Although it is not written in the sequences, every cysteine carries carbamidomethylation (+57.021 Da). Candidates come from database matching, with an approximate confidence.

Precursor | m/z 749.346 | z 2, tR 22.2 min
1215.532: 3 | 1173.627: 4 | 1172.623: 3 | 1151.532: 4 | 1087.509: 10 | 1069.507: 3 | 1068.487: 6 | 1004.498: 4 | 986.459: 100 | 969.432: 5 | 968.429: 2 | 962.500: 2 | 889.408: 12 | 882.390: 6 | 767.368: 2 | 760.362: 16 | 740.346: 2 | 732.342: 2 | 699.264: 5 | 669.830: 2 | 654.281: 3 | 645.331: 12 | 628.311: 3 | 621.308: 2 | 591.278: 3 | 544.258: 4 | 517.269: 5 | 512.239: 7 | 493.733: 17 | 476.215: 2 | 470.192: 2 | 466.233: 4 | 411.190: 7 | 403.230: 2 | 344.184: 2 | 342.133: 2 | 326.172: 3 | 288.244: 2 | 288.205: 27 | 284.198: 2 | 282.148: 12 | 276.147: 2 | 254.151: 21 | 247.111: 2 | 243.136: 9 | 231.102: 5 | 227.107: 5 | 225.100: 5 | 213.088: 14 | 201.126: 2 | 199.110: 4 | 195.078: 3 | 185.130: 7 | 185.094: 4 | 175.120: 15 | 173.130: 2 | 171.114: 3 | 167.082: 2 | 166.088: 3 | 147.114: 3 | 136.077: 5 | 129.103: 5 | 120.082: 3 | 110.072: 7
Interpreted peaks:
y1 +R 175.120
y2 +L 288.205
y3 +D 403.230
y5 +QN 645.331
y6 +D 760.362
y7 +E 889.408
y8 +P 986.459
y8^2 493.733
y9 +T 1087.509
y9^2 544.258
b3 +[-17.0265]-QGI 282.148
b4 +E 411.190
b5 +T 512.239
y5-17 628.311
y8-17 969.432
y9-18 1069.507
b6-18 591.278
a3 254.151
precursor-18^2 740.346
int GI 171.114
int TP 199.110
int IE 243.136
int IET-18 326.172
int PED 342.133
int IET 344.184
int PEDQ 470.192
int PEDQND 699.264
Best hit: [-17.0265]-QGIETPEDQNDLR (0.99)
Modified residues: cyclisation to pyroglutamate on the N-terminus
Molecular formula: C61H96N18O26
Monoisotopic mass: 1496.6743 Da
Share of listed intensity explained: 68%
Protein's organism: Homo sapiens
Residues the ladder does not order: Q1-I3, Q9-N10

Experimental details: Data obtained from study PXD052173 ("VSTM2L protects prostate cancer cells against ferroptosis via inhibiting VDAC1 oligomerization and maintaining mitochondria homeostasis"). The sample is from Homo sapiens. Anti-Flag immunoprecipitation with protein A/G agarose from LNCaP lysates, SDS-PAGE, Coomassie staining, excision of differential bands, in-gel digestion; LC-MS/MS on Q Exactive HF. Sample conditions: strain: LNCaP; material: cells; health: prostate cancer; genotype: overexpression of 3xFlag-VSTM2L; treatment: anti-Flag pull-down of VSTM2L; extract: anti-Flag immunoprecipitate, gel bands. Digestion enzyme: trypsin. Fragmentation by HCD; spectra measured on Q Exactive HF.